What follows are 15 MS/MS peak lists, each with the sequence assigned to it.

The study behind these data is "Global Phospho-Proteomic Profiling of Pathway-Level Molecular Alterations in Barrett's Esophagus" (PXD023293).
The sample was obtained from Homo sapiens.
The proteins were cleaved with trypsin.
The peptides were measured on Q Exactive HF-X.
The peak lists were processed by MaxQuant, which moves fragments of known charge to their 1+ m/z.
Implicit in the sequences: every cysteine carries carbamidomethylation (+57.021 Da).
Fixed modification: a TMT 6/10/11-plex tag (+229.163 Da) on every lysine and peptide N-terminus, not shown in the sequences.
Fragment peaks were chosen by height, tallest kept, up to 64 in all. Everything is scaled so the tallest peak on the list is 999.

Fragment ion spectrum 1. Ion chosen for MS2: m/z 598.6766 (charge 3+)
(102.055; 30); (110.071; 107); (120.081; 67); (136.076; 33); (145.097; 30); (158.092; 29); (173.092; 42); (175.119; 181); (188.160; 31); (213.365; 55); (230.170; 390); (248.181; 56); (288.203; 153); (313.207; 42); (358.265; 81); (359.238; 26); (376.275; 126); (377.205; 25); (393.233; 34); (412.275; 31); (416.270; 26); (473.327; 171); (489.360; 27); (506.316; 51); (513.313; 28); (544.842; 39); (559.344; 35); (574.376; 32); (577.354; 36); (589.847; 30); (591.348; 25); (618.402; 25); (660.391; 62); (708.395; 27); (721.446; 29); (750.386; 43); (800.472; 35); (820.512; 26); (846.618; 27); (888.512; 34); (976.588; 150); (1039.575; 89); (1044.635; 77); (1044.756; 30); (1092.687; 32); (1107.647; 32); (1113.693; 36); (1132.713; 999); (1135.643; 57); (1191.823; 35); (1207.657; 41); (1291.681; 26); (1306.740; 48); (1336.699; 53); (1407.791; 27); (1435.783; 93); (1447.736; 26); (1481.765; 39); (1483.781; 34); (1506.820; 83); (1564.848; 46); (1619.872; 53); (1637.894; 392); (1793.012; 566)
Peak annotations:
ion	m/z
y_1 +R	175.119
y_3 +LA	359.238
y_7	1044.635
b_1 +Y	393.233
b_2 +L	506.316
b_4 +ED	750.386
b_5 +K	1107.647
b_6²⁺ +A	589.847
b_7 +Q	1306.740
b_8 +E	1435.783
y_1-NH3	158.092
a_8	1407.791
imm E	102.055
imm Y	136.076
tag ion	230.170
Possible identities:
1. YLEDKAQELAR [0.90]

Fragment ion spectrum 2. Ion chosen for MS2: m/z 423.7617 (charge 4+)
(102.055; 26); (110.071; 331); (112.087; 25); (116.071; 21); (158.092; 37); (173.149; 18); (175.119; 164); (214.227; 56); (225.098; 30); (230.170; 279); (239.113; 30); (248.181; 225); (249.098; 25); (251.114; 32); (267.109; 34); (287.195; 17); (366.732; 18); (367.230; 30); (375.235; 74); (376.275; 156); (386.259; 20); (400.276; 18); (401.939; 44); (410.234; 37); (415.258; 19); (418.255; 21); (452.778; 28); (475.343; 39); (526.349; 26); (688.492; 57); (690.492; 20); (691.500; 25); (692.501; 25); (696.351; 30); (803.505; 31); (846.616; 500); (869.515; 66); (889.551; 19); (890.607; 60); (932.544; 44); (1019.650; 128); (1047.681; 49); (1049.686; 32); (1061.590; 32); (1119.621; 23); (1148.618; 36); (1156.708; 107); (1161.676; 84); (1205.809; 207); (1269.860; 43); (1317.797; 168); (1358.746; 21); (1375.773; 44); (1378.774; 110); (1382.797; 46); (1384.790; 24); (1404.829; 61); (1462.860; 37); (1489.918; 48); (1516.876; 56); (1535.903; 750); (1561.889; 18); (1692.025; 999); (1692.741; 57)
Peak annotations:
ion	m/z
y_1 +R	175.119
y_3 +SL	375.235
b_5	1317.797
b_6 +S	1404.829
y_1-NH3	158.092
precursor	1692.025
imm E	102.055
imm R-NH3	112.087
tag ion	230.170
Possible identities:
1. EKKEDSLR [0.90]

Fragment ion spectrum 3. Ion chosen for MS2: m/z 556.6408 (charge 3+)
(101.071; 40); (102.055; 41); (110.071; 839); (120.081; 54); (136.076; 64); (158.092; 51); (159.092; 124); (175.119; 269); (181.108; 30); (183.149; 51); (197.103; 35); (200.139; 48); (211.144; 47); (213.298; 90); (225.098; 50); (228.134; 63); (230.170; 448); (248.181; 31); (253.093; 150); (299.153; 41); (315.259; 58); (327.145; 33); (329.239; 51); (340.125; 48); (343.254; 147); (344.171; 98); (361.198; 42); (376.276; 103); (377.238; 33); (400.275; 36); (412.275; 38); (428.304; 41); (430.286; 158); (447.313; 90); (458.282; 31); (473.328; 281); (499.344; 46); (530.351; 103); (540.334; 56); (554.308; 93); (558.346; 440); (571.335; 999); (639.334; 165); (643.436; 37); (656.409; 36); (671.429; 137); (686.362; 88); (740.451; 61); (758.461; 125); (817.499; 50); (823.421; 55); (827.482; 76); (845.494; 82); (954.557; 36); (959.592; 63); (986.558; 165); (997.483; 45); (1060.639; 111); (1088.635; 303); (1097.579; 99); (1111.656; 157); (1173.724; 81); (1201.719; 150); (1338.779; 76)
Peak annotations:
ion	m/z
y_1 +R	175.119
y_2 +W	361.198
y_4 +PL	571.335
y_5 +D	686.362
y_6 +H	823.421
y_8 +SS	997.483
b_1 +L	343.254
b_2 +S	430.286
b_3 +Q	558.346
b_4 +L	671.429
b_5 +S	758.461
b_6 +S	845.494
b_8 +HD	1097.579
y_1-NH3	158.092
y_2-NH3	344.171
y_4-NH3	554.308
b_2-H2O	412.275
b_3-H2O	540.334
b_5-H2O	740.451
b_6-H2O	827.482
a_1	315.259
a_3	530.351
a_4	643.436
a_6	817.499
internal-PL-CO	183.149
internal-SH-CO	197.103
internal-PL	211.144
internal-SH	225.098
internal-HD	253.093
internal-SHD	340.125
imm Q	101.071
imm H	110.071
imm W	159.092
tag ion	230.170
Possible identities:
1. LSQLSSHDPLWR [0.99]

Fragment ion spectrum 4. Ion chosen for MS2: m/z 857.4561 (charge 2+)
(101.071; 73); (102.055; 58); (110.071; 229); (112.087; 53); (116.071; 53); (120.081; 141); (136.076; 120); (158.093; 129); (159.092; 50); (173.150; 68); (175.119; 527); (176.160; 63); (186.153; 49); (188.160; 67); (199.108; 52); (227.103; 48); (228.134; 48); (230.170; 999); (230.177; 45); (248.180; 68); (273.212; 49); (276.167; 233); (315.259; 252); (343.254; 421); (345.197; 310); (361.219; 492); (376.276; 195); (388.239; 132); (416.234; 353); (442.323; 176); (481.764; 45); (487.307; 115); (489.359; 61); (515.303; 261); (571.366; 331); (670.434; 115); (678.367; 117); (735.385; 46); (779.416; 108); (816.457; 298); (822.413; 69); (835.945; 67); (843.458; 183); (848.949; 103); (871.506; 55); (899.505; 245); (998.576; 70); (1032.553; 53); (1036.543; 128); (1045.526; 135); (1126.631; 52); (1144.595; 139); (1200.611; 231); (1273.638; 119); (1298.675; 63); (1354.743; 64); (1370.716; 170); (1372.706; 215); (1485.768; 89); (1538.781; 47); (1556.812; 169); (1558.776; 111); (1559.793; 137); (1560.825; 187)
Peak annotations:
ion	m/z
y_1 +R	175.119
y_7	735.385
y_8 +S	822.413
y_10 +TL	1036.543
y_12 +VY	1298.675
b_1 +D	345.197
b_2 +A	416.234
b_3 +V	515.303
b_4 +Y	678.367
b_5 +T	779.416
y_1-NH3	158.093
b_8-H2O	1032.553
a_2	388.239
a_3	487.307
precursor-NH3²⁺	848.949
imm R-NH3	112.087
imm Y	136.076
tag ion	230.170
Possible identities:
1. DAVYTLSAMTSGIR [0.99]

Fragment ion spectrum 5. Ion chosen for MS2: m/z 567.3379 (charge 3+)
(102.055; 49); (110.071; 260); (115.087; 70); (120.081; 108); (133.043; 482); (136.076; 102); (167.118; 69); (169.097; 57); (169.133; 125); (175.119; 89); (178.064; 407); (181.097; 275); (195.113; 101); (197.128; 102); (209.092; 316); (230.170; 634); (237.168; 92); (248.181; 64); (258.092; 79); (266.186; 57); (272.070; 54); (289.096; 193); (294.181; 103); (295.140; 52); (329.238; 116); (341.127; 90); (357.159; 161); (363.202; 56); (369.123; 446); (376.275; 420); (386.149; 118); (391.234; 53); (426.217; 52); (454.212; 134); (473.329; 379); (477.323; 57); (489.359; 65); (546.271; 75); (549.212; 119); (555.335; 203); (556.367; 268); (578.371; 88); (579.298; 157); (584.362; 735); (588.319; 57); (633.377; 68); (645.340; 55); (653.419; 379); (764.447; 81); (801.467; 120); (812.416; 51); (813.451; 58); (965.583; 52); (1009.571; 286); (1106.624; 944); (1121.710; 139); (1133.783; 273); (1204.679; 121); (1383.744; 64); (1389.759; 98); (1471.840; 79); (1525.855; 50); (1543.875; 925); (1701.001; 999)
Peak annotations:
ion	m/z
y_1 +K	376.275
y_2 +T	477.323
y_3 +T	578.371
y_4 +W	764.447
y_5 +K	1121.710
b_3 +SFD	579.298
imm F	120.081
tag ion	230.170
Possible identities:
1. SFDKWTTK [0.90]

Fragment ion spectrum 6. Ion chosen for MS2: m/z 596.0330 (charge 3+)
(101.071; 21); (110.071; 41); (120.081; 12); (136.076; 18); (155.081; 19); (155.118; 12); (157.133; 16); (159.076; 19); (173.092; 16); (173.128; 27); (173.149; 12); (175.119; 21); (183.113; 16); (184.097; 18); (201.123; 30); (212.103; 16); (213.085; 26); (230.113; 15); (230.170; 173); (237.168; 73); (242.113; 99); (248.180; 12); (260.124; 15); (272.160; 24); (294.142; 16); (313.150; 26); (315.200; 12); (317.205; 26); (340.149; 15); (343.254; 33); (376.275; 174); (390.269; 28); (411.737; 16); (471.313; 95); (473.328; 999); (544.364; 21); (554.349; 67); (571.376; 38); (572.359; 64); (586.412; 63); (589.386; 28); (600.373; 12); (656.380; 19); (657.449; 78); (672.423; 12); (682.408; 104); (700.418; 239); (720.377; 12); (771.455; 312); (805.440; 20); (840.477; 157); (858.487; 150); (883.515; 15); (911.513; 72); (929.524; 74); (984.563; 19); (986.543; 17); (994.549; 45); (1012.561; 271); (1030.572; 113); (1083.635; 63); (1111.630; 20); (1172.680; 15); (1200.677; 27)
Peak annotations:
ion	m/z
y_1 +K	376.275
y_2 +P	473.328
y_2²⁺	237.168
y_3 +I	586.412
y_4 +A	657.449
b_1 +L	343.254
b_2 +Q	471.313
b_3 +T	572.359
b_4 +Q	700.418
b_5 +A	771.455
b_6 +S	858.487
b_7 +A	929.524
b_8 +T	1030.572
b_10 +VA	1200.677
b_3-H2O	554.349
b_4-H2O	682.408
b_6-H2O	840.477
b_7-H2O	911.513
b_8-H2O	1012.561
b_9-H2O	1111.630
a_3	544.364
a_4	672.423
a_10	1172.680
internal-AT-H2O	155.081
internal-AS	159.076
internal-AT	173.092
internal-TV-CO	173.128
internal-TV-H2O	183.113
internal-TV	201.123
internal-QT-H2O	212.103
internal-QT	230.113
internal-SAT-H2O	242.113
internal-SAT	260.124
internal-ATV	272.160
imm Q	101.071
tag ion	230.170
Possible identities:
1. LQTQASATVAIPK [0.99]

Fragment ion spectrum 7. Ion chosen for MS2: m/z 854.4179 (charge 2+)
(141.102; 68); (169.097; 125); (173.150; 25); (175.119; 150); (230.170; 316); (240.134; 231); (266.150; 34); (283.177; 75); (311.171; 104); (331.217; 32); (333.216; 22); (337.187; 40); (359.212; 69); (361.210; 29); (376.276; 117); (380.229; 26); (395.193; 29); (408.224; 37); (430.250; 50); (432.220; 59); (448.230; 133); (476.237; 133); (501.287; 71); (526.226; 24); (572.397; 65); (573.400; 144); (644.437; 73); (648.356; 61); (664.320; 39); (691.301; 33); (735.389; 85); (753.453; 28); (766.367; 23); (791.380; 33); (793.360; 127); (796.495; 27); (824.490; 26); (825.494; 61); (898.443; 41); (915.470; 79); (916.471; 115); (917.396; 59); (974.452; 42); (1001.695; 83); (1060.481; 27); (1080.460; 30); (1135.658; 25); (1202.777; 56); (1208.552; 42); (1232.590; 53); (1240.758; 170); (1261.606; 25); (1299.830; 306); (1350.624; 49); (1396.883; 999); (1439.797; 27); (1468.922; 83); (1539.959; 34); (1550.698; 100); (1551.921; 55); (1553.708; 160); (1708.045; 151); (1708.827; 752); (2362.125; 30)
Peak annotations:
ion	m/z
y_1 +R	175.119
y_3 +WS	448.230
y_9	1060.481
b_1 +E	359.212
b_2 +A	430.250
b_3 +A	501.287
b_4 +F	648.356
b_5 +S	735.389
a_1	331.217
tag ion	230.170
Possible identities:
1. EAAFSPGQQDWSR [0.90]

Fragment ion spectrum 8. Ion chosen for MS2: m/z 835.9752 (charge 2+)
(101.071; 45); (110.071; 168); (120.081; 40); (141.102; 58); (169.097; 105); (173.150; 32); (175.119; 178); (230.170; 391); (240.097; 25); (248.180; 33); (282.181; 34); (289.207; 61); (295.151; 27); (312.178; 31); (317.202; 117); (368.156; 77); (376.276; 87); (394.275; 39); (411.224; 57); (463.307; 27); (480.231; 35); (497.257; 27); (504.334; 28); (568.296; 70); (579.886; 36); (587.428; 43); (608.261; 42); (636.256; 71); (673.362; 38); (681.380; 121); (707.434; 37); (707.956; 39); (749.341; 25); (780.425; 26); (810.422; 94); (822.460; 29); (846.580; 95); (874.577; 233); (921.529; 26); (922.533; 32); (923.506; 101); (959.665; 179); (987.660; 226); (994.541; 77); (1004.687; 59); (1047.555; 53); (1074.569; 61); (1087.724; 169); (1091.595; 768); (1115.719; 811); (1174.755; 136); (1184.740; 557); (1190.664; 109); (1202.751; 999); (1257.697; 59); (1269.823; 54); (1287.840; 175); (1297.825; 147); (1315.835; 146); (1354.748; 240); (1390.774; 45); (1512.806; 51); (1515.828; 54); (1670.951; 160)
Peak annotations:
ion	m/z
y_1 +R	175.119
y_6	673.362
y_9 +NFL	1047.555
y_11 +PL	1257.697
y_12 +P	1354.748
b_1 +S	317.202
a_1	289.207
precursor	1670.951
imm Q	101.071
imm F	120.081
tag ion	230.170
Possible identities:
1. SPPLNFLSSPVQR [0.90]

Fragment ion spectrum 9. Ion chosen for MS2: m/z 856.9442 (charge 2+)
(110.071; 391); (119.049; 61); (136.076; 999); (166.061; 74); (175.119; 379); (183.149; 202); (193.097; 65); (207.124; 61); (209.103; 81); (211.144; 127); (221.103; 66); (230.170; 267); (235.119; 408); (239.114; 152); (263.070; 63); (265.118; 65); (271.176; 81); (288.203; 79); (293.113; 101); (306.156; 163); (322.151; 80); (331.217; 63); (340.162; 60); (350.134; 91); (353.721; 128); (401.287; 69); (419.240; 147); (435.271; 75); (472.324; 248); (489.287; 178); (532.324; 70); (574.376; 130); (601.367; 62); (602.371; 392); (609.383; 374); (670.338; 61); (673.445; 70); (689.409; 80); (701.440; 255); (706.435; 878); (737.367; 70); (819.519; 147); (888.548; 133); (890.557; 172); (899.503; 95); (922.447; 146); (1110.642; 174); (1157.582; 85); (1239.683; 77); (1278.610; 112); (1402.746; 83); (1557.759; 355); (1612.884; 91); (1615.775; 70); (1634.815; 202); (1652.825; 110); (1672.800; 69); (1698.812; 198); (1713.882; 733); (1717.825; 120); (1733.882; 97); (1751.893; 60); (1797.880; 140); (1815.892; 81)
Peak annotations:
ion	m/z
y_1 +R	175.119
y_2 +L	288.203
y_3 +F	435.271
y_11²⁺	670.338
b_5	737.367
b_7 +QG	922.447
b_10 +INE	1278.610
y_2-NH3	271.176
tag ion	230.170
Possible identities:
1. GSFSEQGINEFLR [0.90]

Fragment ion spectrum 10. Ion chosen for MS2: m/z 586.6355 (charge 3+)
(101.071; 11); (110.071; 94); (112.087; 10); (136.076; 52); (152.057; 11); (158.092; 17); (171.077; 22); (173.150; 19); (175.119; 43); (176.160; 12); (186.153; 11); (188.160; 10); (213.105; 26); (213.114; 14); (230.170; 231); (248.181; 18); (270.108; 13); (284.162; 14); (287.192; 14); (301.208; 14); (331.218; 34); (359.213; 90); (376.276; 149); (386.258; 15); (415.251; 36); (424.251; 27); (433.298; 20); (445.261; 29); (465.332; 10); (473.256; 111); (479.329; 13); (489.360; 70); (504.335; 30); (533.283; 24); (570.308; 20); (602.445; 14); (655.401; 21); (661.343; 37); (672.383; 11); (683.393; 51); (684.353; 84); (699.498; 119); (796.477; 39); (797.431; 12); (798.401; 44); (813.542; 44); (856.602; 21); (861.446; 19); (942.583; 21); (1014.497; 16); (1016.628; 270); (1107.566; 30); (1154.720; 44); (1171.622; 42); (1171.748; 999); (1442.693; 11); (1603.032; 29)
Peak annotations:
ion	m/z
y_1 +R	175.119
y_4 +TWA	533.283
y_5 +Q	661.343
y_6 +H	798.401
b_1 +G	287.192
b_2 +Q	415.251
b_5 +PGD	684.353
b_6 +I	797.431
y_1-NH3	158.092
imm Q	101.071
imm H	110.071
imm R-NH3	112.087
imm Y	136.076
tag ion	230.170
Possible identities:
1. GQPGDIYHQTWAR [0.90]

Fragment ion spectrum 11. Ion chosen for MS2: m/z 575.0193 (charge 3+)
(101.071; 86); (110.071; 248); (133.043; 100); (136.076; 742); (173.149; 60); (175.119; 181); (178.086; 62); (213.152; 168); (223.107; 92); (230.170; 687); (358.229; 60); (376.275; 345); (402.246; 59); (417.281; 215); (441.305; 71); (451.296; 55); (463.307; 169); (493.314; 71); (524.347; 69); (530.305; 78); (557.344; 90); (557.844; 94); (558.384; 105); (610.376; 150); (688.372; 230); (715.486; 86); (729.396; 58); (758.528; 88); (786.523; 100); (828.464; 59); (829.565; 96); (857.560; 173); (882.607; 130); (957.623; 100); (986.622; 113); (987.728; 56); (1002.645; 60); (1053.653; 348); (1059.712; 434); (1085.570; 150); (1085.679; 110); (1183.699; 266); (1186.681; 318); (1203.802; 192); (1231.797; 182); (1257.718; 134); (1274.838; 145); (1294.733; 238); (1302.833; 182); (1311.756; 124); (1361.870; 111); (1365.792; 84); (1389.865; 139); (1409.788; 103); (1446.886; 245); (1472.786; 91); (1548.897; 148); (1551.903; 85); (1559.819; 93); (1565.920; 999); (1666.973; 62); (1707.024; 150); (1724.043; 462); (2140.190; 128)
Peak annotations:
ion	m/z
y_1 +K	376.275
y_2 +S	463.307
y_3 +F	610.376
b_1 +Q	358.229
b_2 +K	715.486
b_3 +A	786.523
b_4 +A	857.560
b_5²⁺ +Q	493.314
b_6²⁺ +Q	557.344
a_3	758.528
a_4	829.565
imm Q	101.071
tag ion	230.170
b_6²⁺ isotope	557.844
Possible identities:
1. QKAAQQFSK [0.90]

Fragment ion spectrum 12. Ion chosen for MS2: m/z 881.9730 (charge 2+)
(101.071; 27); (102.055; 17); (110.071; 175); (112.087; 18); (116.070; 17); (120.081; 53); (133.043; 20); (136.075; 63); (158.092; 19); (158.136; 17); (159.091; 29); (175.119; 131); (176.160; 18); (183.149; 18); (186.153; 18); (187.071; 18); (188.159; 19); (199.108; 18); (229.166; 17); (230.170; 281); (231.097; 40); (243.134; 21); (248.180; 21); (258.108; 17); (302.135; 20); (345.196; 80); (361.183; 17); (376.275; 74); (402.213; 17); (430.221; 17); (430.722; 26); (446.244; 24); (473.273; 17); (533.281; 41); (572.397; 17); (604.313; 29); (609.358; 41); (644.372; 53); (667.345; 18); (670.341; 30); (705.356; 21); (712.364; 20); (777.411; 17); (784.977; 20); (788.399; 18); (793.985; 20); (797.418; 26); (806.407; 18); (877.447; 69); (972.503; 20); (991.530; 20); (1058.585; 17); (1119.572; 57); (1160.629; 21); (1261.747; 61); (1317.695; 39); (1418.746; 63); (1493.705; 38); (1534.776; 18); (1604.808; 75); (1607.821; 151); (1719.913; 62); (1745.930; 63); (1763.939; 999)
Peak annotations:
ion	m/z
y_1 +R	175.119
y_3 +GE	361.183
y_6 +LVA	644.372
y_10	1058.585
y_13 +SAT	1317.695
y_14 +T	1418.746
b_1 +D	345.196
b_2 +T	446.244
b_3 +S	533.281
b_4 +A	604.313
b_5 +T	705.356
b_6 +T	806.407
b_7 +A	877.447
b_9 +LE	1119.572
y_1-NH3	158.092
b_6-H2O	788.399
internal-AGE	258.108
imm E	102.055
imm R-NH3	112.087
tag ion	230.170
Possible identities:
1. DTSATTALELVAGER [0.99]

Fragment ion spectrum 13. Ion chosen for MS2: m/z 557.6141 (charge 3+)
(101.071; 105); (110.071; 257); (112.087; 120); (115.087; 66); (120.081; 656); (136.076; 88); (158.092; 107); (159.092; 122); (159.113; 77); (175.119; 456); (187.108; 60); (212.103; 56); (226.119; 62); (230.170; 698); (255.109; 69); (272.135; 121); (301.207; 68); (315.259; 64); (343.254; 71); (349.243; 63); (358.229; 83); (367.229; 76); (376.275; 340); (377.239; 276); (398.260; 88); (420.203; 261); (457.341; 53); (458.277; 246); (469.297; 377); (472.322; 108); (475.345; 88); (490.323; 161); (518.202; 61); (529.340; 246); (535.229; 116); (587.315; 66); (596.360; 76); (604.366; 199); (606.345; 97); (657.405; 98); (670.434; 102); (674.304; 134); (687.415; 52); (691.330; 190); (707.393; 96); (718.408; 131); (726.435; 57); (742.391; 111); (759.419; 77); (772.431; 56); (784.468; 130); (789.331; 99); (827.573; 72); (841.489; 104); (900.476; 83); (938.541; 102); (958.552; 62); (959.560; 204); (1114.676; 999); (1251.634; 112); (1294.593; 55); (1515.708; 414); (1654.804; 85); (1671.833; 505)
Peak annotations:
ion	m/z
y_1 +R	175.119
y_3 +MN	420.203
y_4 +D	535.229
y_5 +R	691.330
y_10	1294.593
b_1 +F	377.239
b_2 +L	490.323
b_3 +N	604.366
b_4 +N	718.408
b_8	1251.634
y_1-NH3	158.092
y_2-NH3	272.135
y_4-NH3	518.202
y_5-NH3	674.304
y_6-NH3	789.331
a_1	349.243
imm R-NH3	112.087
imm F	120.081
tag ion	230.170
Possible identities:
1. FLNNFDRDMNR [0.99]

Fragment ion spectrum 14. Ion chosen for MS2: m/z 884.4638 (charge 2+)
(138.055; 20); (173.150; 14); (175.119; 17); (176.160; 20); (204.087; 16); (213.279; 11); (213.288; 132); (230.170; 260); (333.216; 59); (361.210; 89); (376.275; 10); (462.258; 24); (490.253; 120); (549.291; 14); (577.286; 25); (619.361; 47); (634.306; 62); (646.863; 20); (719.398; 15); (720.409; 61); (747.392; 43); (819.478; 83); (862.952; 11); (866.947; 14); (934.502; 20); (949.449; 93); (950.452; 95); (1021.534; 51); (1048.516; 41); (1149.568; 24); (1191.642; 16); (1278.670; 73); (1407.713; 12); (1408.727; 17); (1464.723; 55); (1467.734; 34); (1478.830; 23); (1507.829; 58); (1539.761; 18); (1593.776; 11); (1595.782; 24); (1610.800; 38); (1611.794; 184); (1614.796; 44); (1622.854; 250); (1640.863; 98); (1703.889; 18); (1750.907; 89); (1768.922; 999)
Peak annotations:
ion	m/z
y_3 +KDQ	619.361
y_4 +T	720.409
y_5 +V	819.478
y_6 +D	934.502
y_7 +S	1021.534
y_9 +GL	1191.642
y_10 +S	1278.670
y_11 +E	1407.713
b_1 +M	361.210
b_2 +E	490.253
b_3 +S	577.286
b_4 +G	634.306
b_5 +L	747.392
b_7 +SD	949.449
b_8 +V	1048.516
b_9 +T	1149.568
a_1	333.216
a_2	462.258
a_3	549.291
a_5	719.398
tag ion	230.170
b_7 isotope	950.452
y_11 isotope	1408.727
Possible identities:
1. MESGLSDVTKDQ [0.99]

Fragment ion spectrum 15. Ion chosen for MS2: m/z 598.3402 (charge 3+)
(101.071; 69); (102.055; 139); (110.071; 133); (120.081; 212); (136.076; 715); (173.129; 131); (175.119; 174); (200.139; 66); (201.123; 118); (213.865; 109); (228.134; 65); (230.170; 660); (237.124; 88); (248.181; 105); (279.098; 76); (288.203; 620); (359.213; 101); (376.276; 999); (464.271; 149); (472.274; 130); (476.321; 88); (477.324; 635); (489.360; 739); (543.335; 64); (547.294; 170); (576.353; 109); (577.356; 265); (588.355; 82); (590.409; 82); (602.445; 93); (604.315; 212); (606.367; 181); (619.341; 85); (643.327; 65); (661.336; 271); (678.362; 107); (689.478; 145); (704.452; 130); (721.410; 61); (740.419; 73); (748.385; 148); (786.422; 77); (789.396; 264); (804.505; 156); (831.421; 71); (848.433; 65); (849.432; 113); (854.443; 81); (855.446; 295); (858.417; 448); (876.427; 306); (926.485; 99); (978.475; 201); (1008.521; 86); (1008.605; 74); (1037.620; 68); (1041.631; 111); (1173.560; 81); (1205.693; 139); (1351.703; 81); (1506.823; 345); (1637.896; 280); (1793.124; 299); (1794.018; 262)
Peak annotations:
ion	m/z
y_1 +K	376.276
y_2 +I	489.360
y_3 +L	602.445
y_4 +S	689.478
y_5 +D	804.505
b_3 +STE	547.294
b_4 +G	604.315
b_5 +G	661.336
b_6 +Q	789.396
b_7 +S	876.427
b_5-H2O	643.327
b_7-H2O	858.417
b_10-H2O	1173.560
a_7	848.433
imm Q	101.071
imm E	102.055
tag ion	230.170
Possible identities:
1. STEGGQSLDSLIK [0.99]